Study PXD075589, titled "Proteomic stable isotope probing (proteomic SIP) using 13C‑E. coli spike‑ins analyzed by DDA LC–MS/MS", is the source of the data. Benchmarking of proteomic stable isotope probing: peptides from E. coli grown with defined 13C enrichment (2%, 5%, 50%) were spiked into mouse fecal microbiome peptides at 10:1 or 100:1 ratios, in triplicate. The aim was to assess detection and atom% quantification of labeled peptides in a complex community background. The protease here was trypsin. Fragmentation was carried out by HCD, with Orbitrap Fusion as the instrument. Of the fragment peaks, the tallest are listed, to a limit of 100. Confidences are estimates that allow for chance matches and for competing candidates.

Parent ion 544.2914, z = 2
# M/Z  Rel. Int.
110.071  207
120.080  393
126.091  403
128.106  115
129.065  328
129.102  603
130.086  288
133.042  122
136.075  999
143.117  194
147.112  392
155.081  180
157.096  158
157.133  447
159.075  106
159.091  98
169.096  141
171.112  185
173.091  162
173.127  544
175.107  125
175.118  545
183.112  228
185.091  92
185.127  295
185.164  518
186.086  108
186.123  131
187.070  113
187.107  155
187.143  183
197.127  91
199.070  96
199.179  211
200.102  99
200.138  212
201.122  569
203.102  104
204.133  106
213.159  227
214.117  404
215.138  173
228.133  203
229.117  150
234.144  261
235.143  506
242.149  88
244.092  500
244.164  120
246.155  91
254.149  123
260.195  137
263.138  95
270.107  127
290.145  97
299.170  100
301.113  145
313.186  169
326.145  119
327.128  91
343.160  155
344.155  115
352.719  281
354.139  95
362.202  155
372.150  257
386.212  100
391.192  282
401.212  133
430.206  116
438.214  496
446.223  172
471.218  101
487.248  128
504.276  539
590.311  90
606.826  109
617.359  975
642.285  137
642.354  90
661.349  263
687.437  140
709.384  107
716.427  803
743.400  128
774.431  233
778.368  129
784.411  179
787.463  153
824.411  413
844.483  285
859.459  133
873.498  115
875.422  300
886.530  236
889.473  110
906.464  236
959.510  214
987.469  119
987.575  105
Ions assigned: 175.118 y1 +R, 290.145 y2 +D, 391.192 y3 +T, 504.276 y4 +L, 617.359 y5 +L, 716.427 y6 +V, 787.463 y7 +A, 844.483 y8 +G, 959.510 y9 +D, 129.065 b2 +GA, 244.092 b3 +D, 301.113 b4 +G, 372.150 b5 +A, 471.218 b6 +V, 487.248 y4-NH3, 354.139 b5-H2O, 344.155 a5, 228.133 GAV internal, 343.160 DGAV internal
Top hit: GADGAVLLTDR - secure
PTMs: none
Molecular formula: C45H78N14O17
Error: +1.2 ppm
Intensity explained: 26%
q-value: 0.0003
Observed mass: 1086.568 Da
Order not fixed by the main ion series: G1-A2